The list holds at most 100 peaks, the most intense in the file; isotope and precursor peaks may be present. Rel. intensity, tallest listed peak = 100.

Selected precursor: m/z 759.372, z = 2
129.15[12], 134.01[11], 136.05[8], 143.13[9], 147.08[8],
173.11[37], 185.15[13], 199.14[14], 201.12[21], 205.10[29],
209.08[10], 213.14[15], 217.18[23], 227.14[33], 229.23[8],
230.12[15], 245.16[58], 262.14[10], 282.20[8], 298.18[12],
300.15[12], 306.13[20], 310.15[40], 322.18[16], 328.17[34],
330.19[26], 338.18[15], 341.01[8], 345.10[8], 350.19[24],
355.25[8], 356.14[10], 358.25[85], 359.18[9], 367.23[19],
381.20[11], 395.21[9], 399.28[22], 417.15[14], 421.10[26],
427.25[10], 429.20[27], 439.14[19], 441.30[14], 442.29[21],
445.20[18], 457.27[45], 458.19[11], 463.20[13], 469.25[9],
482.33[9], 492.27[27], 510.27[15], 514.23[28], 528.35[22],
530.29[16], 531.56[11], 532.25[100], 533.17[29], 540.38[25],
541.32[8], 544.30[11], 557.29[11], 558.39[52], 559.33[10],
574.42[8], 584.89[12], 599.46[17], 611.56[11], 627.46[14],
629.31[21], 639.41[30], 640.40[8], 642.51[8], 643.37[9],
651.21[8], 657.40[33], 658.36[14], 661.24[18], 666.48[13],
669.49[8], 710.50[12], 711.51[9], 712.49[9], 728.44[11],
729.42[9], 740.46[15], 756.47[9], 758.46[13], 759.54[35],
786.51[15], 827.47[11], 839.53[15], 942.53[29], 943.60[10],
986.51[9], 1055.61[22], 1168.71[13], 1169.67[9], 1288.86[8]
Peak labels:
| m/z | ion |
|---|---|
| 134.01 | y_1 +D |
| 205.10 | y_2 +A |
| 306.13 | y_3 +T |
| 532.25 | y_5 +PE |
| 661.24 | y_6 +E |
| 201.12 | b_2 +AE |
| 298.18 | b_3 +P |
| 445.20 | b_4 +F |
| 558.39 | b_5 +I |
| 657.40 | b_6 +V |
| 986.51 | b_9 +TVE |
| 514.23 | y_5-H2O |
| 427.25 | b_4-H2O |
| 540.38 | b_5-H2O |
| 639.41 | b_6-H2O |
| 740.46 | b_7-H2O |
| 839.53 | b_8-H2O |
| 173.11 | a_2 |
| 530.29 | a_5 |
| 629.31 | a_6 |
| 417.15 | a_4 or y_4-H2O |
| 533.17 | y_5 isotope |
| 541.32 | b_5-H2O isotope |
| 559.33 | b_5 isotope |
| 640.40 | b_6-H2O isotope |
| 658.36 | b_6 isotope |
Assignment: AEPFIVTVEPETAD - 99%
PTMs: none
Chemical formula: C68H104N14O25
Share of listed intensity explained: 33%
Cleavages seen: 10 of 13
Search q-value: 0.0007
Termini: one end was not made by the enzyme
Order not fixed by the main ion series: A1-E2, T7-V8, P10-E11

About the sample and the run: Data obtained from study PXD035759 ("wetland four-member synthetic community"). The sample: organism: Ruminiclostridium cellulolyticum + Desulfovibrio vulgaris + Methanospirillum hungatei + Methanosaeta concilii; strain: H10 + Hildenborough + JF-1 + GP6; material: cells (quad-culture cell pellet); medium: modified VM medium with 10 g/L cellulose. enzyme=trypsin. MS2 spectra: HCD, acquired on LTQ Orbitrap Elite. MS2 resolution: low (0.5 m/z tolerance).